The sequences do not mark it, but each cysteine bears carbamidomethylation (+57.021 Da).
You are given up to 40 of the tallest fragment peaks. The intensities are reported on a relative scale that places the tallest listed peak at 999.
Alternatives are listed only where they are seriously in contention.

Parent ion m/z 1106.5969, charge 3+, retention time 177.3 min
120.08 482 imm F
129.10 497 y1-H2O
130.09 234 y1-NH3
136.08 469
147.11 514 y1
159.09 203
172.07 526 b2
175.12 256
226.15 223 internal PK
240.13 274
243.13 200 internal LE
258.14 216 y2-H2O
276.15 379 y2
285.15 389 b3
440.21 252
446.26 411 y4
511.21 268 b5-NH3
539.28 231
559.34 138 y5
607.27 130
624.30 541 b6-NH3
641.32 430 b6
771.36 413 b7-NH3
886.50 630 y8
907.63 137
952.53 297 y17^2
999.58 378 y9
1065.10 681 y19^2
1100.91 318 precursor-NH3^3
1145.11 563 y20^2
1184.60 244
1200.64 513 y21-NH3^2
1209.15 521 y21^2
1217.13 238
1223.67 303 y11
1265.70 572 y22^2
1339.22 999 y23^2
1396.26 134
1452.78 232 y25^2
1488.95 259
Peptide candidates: {"GNLENLFLQCPKPTLQQISHIAQQLGLEK": "secure"}
Theoretical neutral mass: 3316.7602 Da
Explained intensity: 81%
Source protein: POU domain, class 5, transcription factor 1 (POU5F1, Q01860)
Residues: 243-271
Species: Homo sapiens

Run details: This sample is of Homo sapiens origin. Enzyme: trypsin. The experiment used HCD for fragmentation.